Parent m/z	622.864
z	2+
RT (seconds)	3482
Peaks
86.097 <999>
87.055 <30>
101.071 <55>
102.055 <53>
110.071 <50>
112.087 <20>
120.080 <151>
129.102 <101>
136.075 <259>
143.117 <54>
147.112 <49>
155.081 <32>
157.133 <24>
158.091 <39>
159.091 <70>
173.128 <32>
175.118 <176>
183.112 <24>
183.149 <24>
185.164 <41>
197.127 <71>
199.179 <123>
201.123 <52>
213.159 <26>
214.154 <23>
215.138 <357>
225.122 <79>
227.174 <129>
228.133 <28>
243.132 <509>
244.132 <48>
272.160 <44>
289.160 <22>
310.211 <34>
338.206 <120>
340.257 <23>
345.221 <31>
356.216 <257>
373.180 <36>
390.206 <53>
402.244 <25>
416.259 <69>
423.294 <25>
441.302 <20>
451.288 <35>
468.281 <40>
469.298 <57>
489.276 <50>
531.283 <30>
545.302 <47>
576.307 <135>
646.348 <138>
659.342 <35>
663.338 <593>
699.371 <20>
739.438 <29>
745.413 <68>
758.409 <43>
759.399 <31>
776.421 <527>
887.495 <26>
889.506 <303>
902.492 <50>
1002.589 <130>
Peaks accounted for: 86.097: Imm-L/I, 663.338: y(6), 776.421: y(7), 243.132: b(2), 215.138: a(2), 889.506: y(8), 356.216: b(3), 175.118: y(1), 576.307: y(5), 1002.589: y(9), 227.174: internal-LL, 199.179: internal-LL-CO, 338.206: b(3)-H2O, 225.122: b(2)-H2O, 469.298: b(4), 390.206: y(3), 102.055: a(1), 201.123: internal-LS, 489.276: y(4), 758.409: y(7)-H2O, 158.091: y(1)-NH3, 373.180: y(3)-NH3, 451.288: b(4)-H2O, 173.128: internal-LS-CO, 759.399: y(7)-NH3, 87.055: Imm-N, 183.112: internal-LS-H2O, 340.257: internal-LLL, 289.160: y(2), 112.087: Imm-R-NH3, 441.302: a(4)
Proposed peptide: ELLLLSSVTNR [0.99]
Calculated mass: 1243.7136 Da | Backbone bonds with an ion: 9 of 10 | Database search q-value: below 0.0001 | Protein: Plastid lipid-associated protein/fibrillin conserved domain-containing protein (PTTT1_LOCUS4788, A0A8J9RZ18) | Position in protein: 86-96 | Species: Phaeodactylum tricornutum | Precursor neutral mass: 1243.713 Da | Order not shown by the fragments: E1-L2

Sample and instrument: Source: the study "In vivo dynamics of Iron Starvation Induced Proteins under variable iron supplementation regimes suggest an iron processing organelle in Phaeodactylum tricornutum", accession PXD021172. Taxonomy: Phaeodactylum tricornutum. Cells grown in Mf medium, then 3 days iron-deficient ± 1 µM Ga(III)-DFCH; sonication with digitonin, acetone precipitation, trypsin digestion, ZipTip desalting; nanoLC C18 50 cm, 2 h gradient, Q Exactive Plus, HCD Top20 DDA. The sample: material: cells. The digesting enzyme was trypsin. The experiment used Q Exactive Plus as its mass spectrometer.